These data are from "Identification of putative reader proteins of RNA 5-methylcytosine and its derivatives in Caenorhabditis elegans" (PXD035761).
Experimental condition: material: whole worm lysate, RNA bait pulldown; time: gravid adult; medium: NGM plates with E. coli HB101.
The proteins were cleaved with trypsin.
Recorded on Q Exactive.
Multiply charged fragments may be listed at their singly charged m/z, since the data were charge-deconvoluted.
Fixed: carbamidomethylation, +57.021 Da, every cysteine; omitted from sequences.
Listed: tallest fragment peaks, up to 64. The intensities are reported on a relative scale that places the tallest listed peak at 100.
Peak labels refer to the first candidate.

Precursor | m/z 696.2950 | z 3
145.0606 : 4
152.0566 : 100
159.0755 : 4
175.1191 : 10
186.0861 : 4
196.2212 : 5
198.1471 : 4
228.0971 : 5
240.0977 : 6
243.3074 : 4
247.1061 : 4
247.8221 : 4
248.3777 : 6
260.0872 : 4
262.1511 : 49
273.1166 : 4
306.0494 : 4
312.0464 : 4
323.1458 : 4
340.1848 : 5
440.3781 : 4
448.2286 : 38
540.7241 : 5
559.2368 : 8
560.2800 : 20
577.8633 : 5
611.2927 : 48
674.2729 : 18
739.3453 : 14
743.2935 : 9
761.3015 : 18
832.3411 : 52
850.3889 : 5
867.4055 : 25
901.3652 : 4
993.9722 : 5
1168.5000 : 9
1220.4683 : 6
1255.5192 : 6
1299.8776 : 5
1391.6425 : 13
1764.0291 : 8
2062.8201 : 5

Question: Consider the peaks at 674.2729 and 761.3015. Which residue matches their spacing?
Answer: Difference 87.0286, in line with serine (S) (residue mass 87.0320).

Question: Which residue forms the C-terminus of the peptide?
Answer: Arginine [R].

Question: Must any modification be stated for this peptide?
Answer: No, there is none to report.

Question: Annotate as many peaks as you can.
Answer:
m/z 145.06: internal-SG
m/z 159.08: internal-SA
m/z 175.12: y1
m/z 260.09: internal-SGD
m/z 262.15: y2
m/z 448.23: y3
m/z 559.24: b5
m/z 611.29: y4
m/z 674.27: b6
m/z 739.35: y5
m/z 743.29: b7-H2O
m/z 761.30: b7
m/z 832.34: b8
m/z 850.39: y6-NH3
m/z 867.41: y6
m/z 901.37: b9-H2O
m/z 1168.50: y9
m/z 1220.47: b12
m/z 1255.52: y10

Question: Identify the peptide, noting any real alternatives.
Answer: RSGEEDSASGDEQQYWSR
Match confidence: almost certain, 99%